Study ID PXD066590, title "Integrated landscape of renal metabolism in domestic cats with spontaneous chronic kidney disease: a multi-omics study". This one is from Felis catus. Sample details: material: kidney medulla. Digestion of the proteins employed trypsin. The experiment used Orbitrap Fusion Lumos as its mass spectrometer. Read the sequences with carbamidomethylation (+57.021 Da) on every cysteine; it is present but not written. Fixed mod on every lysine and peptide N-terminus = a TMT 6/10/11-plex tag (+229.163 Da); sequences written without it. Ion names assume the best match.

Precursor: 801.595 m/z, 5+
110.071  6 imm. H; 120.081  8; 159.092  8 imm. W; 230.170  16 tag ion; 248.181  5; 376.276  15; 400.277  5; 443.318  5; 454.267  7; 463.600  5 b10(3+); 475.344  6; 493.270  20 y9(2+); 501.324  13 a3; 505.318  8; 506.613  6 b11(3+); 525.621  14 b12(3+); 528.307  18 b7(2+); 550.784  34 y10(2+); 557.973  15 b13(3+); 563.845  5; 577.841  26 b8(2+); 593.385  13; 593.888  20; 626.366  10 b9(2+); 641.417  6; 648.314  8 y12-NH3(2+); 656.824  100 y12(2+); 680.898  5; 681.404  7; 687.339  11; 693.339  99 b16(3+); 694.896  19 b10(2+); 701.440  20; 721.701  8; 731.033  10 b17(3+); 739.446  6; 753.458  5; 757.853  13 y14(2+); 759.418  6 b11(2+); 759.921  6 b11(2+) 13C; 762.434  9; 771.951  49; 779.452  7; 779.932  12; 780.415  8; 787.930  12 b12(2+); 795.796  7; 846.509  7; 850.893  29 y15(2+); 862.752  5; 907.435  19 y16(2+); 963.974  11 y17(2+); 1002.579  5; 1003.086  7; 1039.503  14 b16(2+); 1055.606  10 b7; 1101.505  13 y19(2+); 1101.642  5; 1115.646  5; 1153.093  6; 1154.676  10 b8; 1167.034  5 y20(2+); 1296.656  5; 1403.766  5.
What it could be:
1. ALDRLQEVPHEGPMCDLLWSDPDDRGGWGISPR	0.90
Mods: only the fixed ones
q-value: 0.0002
Precursor neutral mass: 4002.939 Da
Order not fixed by the main ion series: A1-E7, C15-D16, S20-D21, P22-D23, R25-R33